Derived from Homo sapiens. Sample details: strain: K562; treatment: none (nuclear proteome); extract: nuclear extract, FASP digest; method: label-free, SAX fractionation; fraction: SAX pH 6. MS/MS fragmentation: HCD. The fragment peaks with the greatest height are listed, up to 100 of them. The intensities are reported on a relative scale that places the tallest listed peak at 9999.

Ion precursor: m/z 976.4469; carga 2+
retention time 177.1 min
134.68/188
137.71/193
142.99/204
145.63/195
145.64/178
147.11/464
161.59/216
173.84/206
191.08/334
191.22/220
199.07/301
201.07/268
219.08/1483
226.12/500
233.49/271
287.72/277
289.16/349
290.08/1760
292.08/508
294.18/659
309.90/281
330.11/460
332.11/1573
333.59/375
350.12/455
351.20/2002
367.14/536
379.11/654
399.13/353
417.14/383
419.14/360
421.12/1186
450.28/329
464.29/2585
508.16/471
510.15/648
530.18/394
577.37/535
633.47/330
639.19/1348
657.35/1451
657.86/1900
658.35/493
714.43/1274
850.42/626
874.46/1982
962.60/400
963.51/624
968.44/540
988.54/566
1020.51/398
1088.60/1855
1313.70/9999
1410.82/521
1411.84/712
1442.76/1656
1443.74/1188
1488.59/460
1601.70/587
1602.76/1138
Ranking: {"MSMC[Carbamidomethyl]EPQTLC[Carbamidomethyl]HILGFK": 0.99}
Modifications: carbamidomethylation on C4 and carbamidomethylation on C10
Calculated monoisotopic mass: 1950.8824 Da
Share of listed intensity explained: 76%
Protein match: THO complex subunit 2 (THOC2, Q8NI27)
Location: 236-251
Observed mass: 1950.879 Da
Order not fixed by the main ion series: M1-S2, P6-Q7, T8-L9
Fragment annotation: y_1 (147.11), y_2 (294.18), y_3 (351.20), y_4 (464.29), y_5 (577.37), y_6 (714.43), y_7 (874.46), y_9 (1088.60), y_11 (1313.70), y_11++ (657.35), y_12 (1442.76), y_13 (1602.76), b_2 (219.08), b_3 (350.12), b_4 (510.15), b_5 (639.19), b_12 (1488.59), b_13 (1601.70), b_2-H2O (201.07), b_3-H2O (332.11), a_2 (191.08), PQ internal (226.12), C[Carbamidomethyl]E internal (290.08), MC[Carbamidomethyl] internal (292.08), SMC[Carbamidomethyl] internal (379.11), MC[Carbamidomethyl]E internal (421.12), SMC[Carbamidomethyl]E internal (508.16), y_11++ M+1 (657.86)